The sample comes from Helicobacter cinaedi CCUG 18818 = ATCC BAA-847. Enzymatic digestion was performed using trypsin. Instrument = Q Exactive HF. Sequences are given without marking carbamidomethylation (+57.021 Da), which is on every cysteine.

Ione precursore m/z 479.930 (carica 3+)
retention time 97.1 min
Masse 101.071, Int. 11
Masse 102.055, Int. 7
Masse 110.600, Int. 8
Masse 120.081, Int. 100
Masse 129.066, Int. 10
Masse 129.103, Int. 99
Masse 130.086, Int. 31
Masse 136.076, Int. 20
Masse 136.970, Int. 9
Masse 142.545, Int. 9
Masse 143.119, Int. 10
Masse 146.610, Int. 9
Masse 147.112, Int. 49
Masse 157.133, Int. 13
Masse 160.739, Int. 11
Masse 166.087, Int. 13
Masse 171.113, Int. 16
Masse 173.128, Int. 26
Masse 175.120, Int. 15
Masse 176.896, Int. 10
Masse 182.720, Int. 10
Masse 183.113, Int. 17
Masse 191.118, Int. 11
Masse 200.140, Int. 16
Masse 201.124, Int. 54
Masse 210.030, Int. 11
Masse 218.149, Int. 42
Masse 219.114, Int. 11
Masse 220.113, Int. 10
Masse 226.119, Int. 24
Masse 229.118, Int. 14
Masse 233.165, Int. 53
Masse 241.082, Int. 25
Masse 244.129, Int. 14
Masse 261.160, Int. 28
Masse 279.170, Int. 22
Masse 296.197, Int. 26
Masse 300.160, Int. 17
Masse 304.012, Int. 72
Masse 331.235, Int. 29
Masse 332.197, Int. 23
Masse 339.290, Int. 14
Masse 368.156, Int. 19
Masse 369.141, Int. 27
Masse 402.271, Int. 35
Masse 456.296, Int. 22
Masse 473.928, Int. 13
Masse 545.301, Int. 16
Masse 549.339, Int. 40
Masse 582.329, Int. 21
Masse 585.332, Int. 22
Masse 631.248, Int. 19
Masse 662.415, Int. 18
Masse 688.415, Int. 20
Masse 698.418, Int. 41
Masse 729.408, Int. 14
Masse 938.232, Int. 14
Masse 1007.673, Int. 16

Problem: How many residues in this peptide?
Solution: The peptide has 12 residues.

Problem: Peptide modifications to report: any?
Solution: No modifications to list.

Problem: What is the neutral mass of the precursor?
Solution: 1436.768 Da [(m/z − 1.00728) × 3].

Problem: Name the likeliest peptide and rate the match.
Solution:
- QEQFDKLFALAK, probability 99%

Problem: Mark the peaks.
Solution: a1 101.071 | E immonium 102.055 | F immonium 120.081 | y1-H2O 129.103 | y1-NH3 130.086 | y1 147.112 | y2-H2O 200.140 | y2-NH3 201.124 | y2 218.149 | b2-NH3 241.082 | y3 331.235 | internal LFA 332.197 | b3-H2O 368.156 | b3-NH3 369.141 | y4 402.271 | parent-H2O(3+) 473.928 | y5 549.339 | y10-NH3(2+) 582.329 | y6 662.415

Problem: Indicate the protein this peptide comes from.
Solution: Multifunctional fusion protein (rpoB, A0ABN0B7Z4), residues 1225 to 1236.